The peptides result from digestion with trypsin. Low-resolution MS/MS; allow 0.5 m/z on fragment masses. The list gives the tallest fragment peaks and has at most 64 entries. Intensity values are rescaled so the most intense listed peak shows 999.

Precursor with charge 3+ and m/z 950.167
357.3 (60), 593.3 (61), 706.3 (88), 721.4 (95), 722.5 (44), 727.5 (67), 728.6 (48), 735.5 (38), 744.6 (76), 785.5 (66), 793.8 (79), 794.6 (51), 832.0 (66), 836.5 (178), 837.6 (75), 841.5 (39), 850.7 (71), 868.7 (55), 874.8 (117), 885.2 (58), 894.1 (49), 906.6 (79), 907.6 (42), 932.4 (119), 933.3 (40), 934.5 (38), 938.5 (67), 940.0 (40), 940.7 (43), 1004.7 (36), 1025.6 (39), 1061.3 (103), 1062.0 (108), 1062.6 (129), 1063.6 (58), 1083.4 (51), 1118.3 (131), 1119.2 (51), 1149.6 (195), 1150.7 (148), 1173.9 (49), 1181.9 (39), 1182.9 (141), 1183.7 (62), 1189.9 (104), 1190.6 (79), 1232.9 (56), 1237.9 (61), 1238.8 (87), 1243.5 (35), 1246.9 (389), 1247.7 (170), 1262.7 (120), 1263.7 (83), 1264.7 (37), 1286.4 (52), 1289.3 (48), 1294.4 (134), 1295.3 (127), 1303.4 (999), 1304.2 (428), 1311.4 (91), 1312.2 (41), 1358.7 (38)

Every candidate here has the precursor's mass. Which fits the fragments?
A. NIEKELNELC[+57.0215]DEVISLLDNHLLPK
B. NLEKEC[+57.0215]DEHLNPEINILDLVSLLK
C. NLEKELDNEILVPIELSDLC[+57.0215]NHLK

Answer: A
Totals of matched b and y ions: 24 for A, 7 for B and 10 for C.

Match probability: 99%
Marked peaks: y6 (721.4) | y6 isotope (722.5) | b6 (727.5) | b12++ (744.6) | y7 (836.5) | y7 isotope (837.6) | y22+++ or y15-H2O++ (874.8) | b15++ (894.1) | y8-NH3 (932.4) | y8-NH3 isotope (933.3) | y16++ (940.0) | y17++ (1004.7) | y18++ (1062.0) | y9 (1062.6) | y9 isotope (1063.6) | y19++ (1118.3) | y10 (1149.6) | y10 isotope (1150.7) | y20++ (1182.9) | b20++ (1189.9) | b10 (1243.5) | y21++ or b21++ (1246.9) | y11 (1262.7) | y11 isotope (1263.7) | b22-H2O++ (1294.4) | b22++ (1303.4) | y22++ (1311.4) | b11 (1358.7)